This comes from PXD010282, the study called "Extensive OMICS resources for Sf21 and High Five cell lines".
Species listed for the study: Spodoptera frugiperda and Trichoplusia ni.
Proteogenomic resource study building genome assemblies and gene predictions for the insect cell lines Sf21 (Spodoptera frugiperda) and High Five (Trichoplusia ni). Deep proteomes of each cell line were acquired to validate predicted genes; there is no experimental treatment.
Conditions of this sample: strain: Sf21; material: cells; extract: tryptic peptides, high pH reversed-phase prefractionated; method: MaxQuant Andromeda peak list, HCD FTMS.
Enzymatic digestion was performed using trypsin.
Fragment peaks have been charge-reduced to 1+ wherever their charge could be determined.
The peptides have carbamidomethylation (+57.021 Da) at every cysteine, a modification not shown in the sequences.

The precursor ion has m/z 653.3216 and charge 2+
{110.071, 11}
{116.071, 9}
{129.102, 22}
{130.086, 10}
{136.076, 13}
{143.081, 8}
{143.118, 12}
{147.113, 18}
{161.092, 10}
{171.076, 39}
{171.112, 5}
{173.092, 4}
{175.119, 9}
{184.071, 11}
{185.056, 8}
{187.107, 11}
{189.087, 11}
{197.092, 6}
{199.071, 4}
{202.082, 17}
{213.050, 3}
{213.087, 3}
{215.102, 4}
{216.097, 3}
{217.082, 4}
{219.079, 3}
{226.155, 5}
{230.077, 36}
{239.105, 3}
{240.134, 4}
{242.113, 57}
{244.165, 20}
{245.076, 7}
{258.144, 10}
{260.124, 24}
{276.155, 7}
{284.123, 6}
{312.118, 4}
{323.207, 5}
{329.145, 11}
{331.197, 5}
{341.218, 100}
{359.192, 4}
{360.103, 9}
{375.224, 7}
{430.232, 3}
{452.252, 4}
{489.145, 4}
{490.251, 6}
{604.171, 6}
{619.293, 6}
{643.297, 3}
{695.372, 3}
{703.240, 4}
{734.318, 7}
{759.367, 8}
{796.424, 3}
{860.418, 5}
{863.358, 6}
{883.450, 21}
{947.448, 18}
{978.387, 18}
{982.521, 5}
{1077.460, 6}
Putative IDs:
#1 STAVSTAM(+15.99)AEPPK [0.99]
Mods: oxidation on M8 | Formula: C54H92N14O21S | Calculated mass: 1304.6282 Da | Error: +0.3 ppm | Explained intensity: 62% | Cleavages seen: 8 of 12 | Observed mass: 1304.629 Da | Order not shown by the fragments: S1-T2, A7-E10
Fragment matches: y3 (341.218), b3-18 (242.113), b2-18 (171.076), b3 (260.124), y1-18 (129.102), y9-64 (883.450), y2 (244.165), y1 (147.113), y9 (947.448), int AV-28 (143.118), int VS (187.107), b2 (189.087), int AVS (258.144), a2 (161.092), y1-17 (130.086), y7 (759.367), a4 (331.197), y8 (860.418), y2-18 (226.155), y10-64 (982.521), y3-18 (323.207), int AV (171.112), int TA (173.092), b4 (359.192), y4-18 (452.252), int AVS-18 (240.134), y7-64 (695.372), y8-64 (796.424), int AM(+15.99) (219.079)